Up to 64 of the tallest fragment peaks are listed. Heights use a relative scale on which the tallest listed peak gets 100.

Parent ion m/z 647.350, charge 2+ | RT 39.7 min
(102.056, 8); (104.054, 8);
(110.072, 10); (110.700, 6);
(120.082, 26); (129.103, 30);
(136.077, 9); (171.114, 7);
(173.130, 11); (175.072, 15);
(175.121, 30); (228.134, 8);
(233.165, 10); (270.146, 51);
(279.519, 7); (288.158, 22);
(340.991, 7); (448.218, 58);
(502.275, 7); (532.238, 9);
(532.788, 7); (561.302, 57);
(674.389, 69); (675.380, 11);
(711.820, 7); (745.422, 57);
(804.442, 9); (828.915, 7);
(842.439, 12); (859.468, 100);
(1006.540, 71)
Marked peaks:
- 175.12: y1
- 448.22: y4
- 561.30: y5
- 674.39: y6
- 745.42: y7
- 859.47: y8
- 1006.54: y9
- 175.07: b2
- 288.16: b3
- 842.44: y8-17
- 270.15: b3-18
- 532.24: b5-17
- 171.11: internal LG
- 120.08: immonium F
Peptide: SSLFNALLGTDR, probability 99%
Modified residues: none; Chemical formula: C56H92N16O19; Explained intensity: 79%; Backbone bonds with an ion: 8 of 11; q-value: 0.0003

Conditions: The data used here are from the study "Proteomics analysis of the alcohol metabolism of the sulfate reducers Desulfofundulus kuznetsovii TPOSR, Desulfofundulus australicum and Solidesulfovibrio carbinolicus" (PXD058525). The sample: material: cells; genotype: wild type; treatment: electron donor: methanol; dose: 20 mM; medium: sulfate basal medium with cobalt and vitamin B12; time: mid-exponential phase. Digested with trypsin. Fragmentation: HCD; instrument: Orbitrap Exploris 480.